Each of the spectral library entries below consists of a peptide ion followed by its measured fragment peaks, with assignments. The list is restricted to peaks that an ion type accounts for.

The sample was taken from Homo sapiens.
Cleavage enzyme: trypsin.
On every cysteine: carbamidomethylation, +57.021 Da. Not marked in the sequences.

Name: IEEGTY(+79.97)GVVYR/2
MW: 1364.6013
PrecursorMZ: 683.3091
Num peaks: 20
243.135 6 b2
338.182 18 y2
372.178 11 b3
437.251 16 y3
530.246 4 b5
553.240 15 y9-H2O(2+)
593.346 32 y5
617.763 7 y10-H2O(2+)
626.773 12 y10(2+)
674.300 23 precursor-H2O(2+)
773.275 7 b6
836.371 22 y6
901.365 4 a8
929.368 6 b8
937.412 11 y7
994.439 49 y8
1105.471 12 y9-H2O
1123.481 80 y9
1252.517 9 y10
1365.609 100 precursor
Chance of being right: 0.99

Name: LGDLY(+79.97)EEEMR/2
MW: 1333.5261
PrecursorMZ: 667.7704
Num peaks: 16
306.158 23 y2
472.149 10 int(DLY(+79.97))
525.205 27 y7(2+)
564.251 8 y4
582.721 29 y8(2+)
602.225 8 y9-H2O(2+)
611.228 36 y9(2+)
658.762 9 precursor-H2O(2+)
659.258 19 precursor-NH3(2+)
675.279 16 y5-H2O
693.292 56 y5
936.317 100 y6
1049.400 22 y7
1164.431 16 y8
1203.431 11 y9-H2O
1221.451 35 y9
Chance of being right: 0.99